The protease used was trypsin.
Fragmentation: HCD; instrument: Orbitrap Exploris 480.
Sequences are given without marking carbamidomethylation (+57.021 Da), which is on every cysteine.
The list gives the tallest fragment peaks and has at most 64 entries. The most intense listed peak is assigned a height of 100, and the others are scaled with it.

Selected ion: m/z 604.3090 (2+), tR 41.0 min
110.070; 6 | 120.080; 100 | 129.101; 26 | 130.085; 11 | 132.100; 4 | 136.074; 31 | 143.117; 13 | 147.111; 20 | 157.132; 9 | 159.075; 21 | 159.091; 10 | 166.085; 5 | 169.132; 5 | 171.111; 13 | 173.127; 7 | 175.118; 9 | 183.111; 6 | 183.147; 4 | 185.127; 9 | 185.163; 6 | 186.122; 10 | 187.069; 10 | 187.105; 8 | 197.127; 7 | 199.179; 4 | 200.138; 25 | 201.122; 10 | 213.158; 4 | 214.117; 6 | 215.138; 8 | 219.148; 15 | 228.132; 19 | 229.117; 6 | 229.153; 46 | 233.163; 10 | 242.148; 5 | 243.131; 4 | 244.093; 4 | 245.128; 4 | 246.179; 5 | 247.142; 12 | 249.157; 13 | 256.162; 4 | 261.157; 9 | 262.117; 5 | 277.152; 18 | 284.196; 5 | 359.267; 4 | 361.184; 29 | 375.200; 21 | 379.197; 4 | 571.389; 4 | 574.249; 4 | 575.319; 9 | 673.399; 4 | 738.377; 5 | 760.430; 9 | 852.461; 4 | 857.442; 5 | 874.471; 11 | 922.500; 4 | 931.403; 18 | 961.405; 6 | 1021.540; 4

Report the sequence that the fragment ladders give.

Precursor (2+) at m/z 604.3090: neutral mass 1206.603 Da.

The y series goes from the C-terminus, and its starting value is water plus a proton (19.018):
y1 147.111: +128.093 = K
y2 246.179: +99.068 = V
y3 359.267: +113.088 = L/I
y5 673.399: +314.132 = a gap, perhaps Q + W
y6 760.430: +87.031 = S
y7 874.471: +114.041 = N
y8 1021.540: +147.069 = F
Subtracting the last y ion from MH+: 186.07 = a gap, perhaps W, or A + D, or E + G

The steps fix [186.07]FNS[314.132]LVK, where a mass stands for residues that they leave open. Each L may be isoleucine.

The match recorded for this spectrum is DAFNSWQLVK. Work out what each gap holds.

186.07: DA, 186.064 by calculation
314.132: WQ, 314.138 by calculation
Its calculated mass is 1206.603 Da, and the precursor gives 1206.603.

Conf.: secure, 99%
Peak assignments: 120.080 [imm(F)] | 229.153 [y2-NH3+] | 129.101 [y1-H2O+] | 159.075 [a2+] | 147.111 [y1+] | 874.471 [y7+] | 130.085 [y1-NH3+] | 159.091 [imm(W)] | 187.069 [b2+] | 760.430 [y6+] | 857.442 [y7-NH3+] | 246.179 [y2+] | 1021.540 [y8+] | 359.267 [y3+] | 673.399 [y5+]